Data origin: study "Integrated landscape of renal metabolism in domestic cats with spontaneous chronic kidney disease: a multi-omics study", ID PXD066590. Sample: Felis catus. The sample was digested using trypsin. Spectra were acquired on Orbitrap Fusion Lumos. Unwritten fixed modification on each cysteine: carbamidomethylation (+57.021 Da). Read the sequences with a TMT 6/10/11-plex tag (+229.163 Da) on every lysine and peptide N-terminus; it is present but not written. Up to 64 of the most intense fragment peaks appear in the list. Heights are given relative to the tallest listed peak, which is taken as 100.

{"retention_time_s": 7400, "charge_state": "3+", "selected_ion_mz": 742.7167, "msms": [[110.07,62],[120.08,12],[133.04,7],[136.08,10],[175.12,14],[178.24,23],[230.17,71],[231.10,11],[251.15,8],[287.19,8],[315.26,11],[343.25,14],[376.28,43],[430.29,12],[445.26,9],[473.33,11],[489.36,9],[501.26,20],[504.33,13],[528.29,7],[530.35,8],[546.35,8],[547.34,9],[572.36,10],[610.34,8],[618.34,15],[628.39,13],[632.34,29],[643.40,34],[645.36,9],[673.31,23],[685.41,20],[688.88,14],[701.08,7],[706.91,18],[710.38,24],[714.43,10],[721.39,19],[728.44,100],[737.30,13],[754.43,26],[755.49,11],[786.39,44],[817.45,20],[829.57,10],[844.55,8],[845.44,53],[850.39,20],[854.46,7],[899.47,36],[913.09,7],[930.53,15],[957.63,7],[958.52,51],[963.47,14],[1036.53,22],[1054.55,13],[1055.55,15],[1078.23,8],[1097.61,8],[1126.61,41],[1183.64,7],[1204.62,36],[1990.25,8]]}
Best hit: ISPTGCLPAHLLGDM[Oxidation]WGR
ID confidence: 99%
Alternative assignments: none close
PTMs: oxidation on M15
Elemental formula: C95[13C]4H157N26[15N]O27S2
Calculated mass: 2225.1288 Da
Precursor mass error: -0.2 ppm
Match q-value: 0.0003
Stretches of unproven order: P3-T4, P8-A9, G13-G17
Peak annotations:
110.07,H immonium
133.04,C(cam) immonium
175.12,y1
230.17,whole tag
315.26,a1
343.25,b1
430.29,b2
501.26,y4-CH4SO
628.39,b4
632.34,b10 2+
673.31,y6-CH4SO
685.41,b5
688.88,b11 2+
721.39,p-CH4SO 3+
737.30,y6
786.39,y7-CH4SO
817.45,a6
845.44,b6
850.39,y7
899.47,y8-CH4SO
930.53,a7
958.52,b7
963.47,y8
1036.53,y9-CH4SO
1126.61,b9
1204.62,y11-CH4SO